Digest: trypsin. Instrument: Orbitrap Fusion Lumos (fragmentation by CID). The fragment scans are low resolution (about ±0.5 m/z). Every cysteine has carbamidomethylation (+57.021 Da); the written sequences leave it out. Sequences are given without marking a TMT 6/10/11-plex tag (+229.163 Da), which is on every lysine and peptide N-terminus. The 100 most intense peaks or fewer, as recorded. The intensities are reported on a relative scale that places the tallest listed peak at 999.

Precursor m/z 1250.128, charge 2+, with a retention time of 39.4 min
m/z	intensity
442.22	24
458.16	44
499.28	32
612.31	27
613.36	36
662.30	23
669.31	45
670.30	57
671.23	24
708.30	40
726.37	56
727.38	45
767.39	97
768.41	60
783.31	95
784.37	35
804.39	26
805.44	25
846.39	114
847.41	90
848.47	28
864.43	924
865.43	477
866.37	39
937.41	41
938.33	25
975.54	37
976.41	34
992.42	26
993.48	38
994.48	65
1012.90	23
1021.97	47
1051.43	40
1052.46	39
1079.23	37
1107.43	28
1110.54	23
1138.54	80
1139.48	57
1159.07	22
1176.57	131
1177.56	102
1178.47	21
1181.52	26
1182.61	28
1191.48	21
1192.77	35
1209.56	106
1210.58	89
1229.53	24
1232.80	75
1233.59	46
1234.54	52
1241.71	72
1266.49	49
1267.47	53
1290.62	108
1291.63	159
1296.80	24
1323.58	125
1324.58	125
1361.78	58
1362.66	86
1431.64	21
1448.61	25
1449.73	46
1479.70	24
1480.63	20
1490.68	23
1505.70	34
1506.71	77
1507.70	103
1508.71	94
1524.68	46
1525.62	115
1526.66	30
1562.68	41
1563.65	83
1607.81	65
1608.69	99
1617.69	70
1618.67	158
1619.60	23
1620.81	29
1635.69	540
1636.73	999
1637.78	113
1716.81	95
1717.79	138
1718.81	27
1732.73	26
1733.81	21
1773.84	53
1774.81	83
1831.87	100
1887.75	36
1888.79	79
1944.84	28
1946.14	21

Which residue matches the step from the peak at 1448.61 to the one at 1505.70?
A difference of 57.09 is observed; it matches glycine (G), residue mass 57.02.

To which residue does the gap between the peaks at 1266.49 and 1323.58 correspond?
The spacing of 57.09 matches glycine (G), whose residue mass is 57.02.

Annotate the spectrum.
- 442.22: y4
- 458.16: b4
- 499.28: y5
- 612.31: b6
- 613.36: y7
- 669.31: b7
- 670.30: y8
- 671.23: y8 iso1
- 708.30: b8-H2O
- 726.37: b8
- 767.39: y9
- 768.41: y9 iso1
- 783.31: b9
- 784.37: b9 iso1
- 846.39: y10-H2O
- 864.43: y10
- 865.43: y10 iso1
- 937.41: b11
- 938.33: b11 iso1
- 975.54: y11-NH3
- 992.42: y11
- 994.48: b12
- 1051.43: b13
- 1110.54: a14
- 1138.54: b14
- 1139.48: b14 iso1
- 1176.57: y13
- 1177.56: y13 iso1
- 1181.52: a15
- 1191.48: b15-H2O
- 1209.56: b15
- 1210.58: b15 iso1
- 1233.59: y14
- 1266.49: b16
- 1290.62: y15
- 1323.58: b17
- 1324.58: b17 iso1
- 1361.78: y16
- 1431.64: y17-NH3
- 1448.61: y17
- 1479.70: a19
- 1505.70: y18
- 1507.70: b19
- 1508.71: b19 iso1
- 1562.68: y19
- 1617.69: b20-H2O
- 1618.67: b20-NH3
- 1619.60: b20-NH3 iso1
- 1635.69: b20
- 1716.81: y21
- 1732.73: b21
- 1733.81: b21 iso1
- 1773.84: y22
- 1944.84: y25

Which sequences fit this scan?
GGGGPGGGGPGGGSAGGPSQPPGGGGPGIR
Assignment confidence: very high

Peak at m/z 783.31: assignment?
m/z 783.31 is b9: the first 9 residues (GGGGPGGGG), charge 1+.

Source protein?
Far upstream element-binding protein 2 (KHSRP, Q92945), residues 41 to 70.

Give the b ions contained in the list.
b4, b6, b7, b8, b9, b11, b12, b13, b14, b15, b16, b17, b19, b20 and b21.

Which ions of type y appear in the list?
y4, y5, y7, y8, y9, y10, y11, y13, y14, y15, y16, y17, y18, y19, y21, y22 and y25.